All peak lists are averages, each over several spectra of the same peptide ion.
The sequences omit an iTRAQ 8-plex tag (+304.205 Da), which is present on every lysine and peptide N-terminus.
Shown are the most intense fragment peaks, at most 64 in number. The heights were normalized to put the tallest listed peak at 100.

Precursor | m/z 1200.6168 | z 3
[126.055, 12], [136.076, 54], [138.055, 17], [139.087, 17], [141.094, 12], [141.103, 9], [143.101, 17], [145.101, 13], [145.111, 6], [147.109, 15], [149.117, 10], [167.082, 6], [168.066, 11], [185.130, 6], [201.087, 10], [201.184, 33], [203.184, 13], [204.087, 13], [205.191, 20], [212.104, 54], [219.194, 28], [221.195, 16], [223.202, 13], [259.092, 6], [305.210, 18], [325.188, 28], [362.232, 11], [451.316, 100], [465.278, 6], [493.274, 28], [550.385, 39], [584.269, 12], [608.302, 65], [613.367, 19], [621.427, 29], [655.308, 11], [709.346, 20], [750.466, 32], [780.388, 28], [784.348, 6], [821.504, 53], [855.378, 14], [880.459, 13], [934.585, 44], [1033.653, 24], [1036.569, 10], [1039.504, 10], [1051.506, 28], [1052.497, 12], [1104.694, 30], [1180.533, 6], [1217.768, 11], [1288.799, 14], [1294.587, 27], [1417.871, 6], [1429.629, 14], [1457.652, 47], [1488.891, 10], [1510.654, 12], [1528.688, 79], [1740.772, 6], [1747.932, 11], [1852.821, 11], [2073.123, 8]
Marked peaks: 451.32 = y1 +K, 550.39 = y2 +V, 621.43 = y3 +A, 750.47 = y4 +E, 821.50 = y5 +A, 934.59 = y6 +I, 1033.65 = y7 +V, 1104.69 = y8 +A, 1217.77 = y9 +L, 1288.80 = y10 +A, 1417.87 = y11 +E, 1488.89 = y12 +A, 1036.57 = y18++, 362.23 = b1 +G, 493.27 = b2 +M, 608.30 = b3 +N(+0.98), 709.35 = b4 +T, 780.39 = b5 +A, 1051.51 = b8 +VGD, 1180.53 = b9 +E, 1294.59 = b11 +GG, 1457.65 = b12 +Y, 1528.69 = b13 +A, 1740.77 = b15 +PN(+0.98), 1510.65 = b13-H2O, 465.28 = a2, 185.13 = internal AL, 201.09 = internal AE, 584.27 = internal PN(+0.98)LGSN, 136.08 = immonium Y, 305.21 = cleaved tag, 1052.50 = b8 M+1
Top candidate: GMN(+0.98)TAVGDEGGYAPN(+0.98)LGSNAEALAVIAEAVK [0.70]; or GMN(+0.98)TAVGDEGGYAPNLGSN(+0.98)AEALAVIAEAVK [0.30]
From protein: Enolase (eno, P0A6P9)

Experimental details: The sample comes from Escherichia coli. The spectra were recorded with HCD fragmentation.